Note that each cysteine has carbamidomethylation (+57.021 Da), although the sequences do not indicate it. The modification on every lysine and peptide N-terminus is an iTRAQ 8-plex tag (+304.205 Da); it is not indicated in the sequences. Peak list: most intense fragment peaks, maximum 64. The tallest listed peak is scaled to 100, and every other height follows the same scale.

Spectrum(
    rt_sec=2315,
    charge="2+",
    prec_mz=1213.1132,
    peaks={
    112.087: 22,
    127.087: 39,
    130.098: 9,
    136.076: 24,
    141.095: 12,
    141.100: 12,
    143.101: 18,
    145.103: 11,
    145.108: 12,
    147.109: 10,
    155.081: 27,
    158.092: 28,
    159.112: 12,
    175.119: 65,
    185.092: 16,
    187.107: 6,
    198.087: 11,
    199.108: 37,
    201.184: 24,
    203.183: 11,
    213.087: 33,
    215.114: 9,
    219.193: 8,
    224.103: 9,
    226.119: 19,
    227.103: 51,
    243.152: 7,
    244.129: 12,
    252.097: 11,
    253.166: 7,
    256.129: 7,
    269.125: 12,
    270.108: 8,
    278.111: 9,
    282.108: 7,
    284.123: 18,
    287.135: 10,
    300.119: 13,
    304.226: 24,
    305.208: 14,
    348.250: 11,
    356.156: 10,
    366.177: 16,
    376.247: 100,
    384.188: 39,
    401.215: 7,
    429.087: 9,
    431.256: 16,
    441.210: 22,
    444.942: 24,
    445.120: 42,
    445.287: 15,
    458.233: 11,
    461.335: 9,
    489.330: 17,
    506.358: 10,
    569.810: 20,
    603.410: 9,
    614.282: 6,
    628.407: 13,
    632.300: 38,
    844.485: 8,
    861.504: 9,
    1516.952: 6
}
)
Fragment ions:
y1 175.119
y3 401.215
y4 458.233
y6 632.300
b1 376.247
b2 489.330
b5 861.504
y1-NH3 158.092
y2-NH3 287.135
y3-NH3 384.188
y4-NH3 441.210
y6-H2O 614.282
b3-NH3 628.407
b5-NH3 844.485
a1 348.250
a2 461.335
int PDS-H2O 282.108
int GPE 284.123
int PDS 300.119
Imm-R-NH3 112.087
Imm-Y 136.076
intact tag 305.208
Possible peptides: {"ALRTDYNASVSVPDSSGPER": 0.90}
Molecular formula: C95[13C]7H165N30[15N]O37 | Theoretical neutral mass: 2424.2188 Da | Error: -2.9 ppm | Matched intensity: 42% | Bonds covered: 7 of 19 | Neutral mass: 2424.212 Da | Order not fixed by the main ion series: R3-D5, Y6-D14, P18-E19

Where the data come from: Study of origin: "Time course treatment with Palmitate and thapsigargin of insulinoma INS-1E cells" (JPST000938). Source species: Rattus rattus. Sample conditions: material: INS-1E insulinoma cells; strain: INS-1E. The digest was prepared with trypsin. Recorded with HCD fragmentation (instrument: LTQ Orbitrap Velos).